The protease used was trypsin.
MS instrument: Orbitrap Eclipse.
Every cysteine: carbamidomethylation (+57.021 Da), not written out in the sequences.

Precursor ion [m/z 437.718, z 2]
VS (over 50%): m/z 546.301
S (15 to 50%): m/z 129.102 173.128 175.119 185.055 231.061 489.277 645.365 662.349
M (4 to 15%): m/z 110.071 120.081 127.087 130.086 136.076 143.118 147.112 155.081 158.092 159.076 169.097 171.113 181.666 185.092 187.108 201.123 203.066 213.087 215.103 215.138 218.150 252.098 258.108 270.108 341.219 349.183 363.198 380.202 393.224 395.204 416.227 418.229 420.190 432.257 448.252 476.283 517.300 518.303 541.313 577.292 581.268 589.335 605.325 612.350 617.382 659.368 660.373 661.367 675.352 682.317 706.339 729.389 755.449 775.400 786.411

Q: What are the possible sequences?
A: DPGELSTR [99%]

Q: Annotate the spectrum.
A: 175.12 y1 | 662.35 y6 | 476.28 y4 | 363.20 y3 | 185.09 a2 | 158.09 y1-NH3 | 380.20 y7²⁺ | 605.33 y5 | 213.09 b2 | 270.11 b3 | 252.10 b3-H2O

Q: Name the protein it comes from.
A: Mycofactocin maturase MftC (mftC, P9WJ79), residues 45 to 52.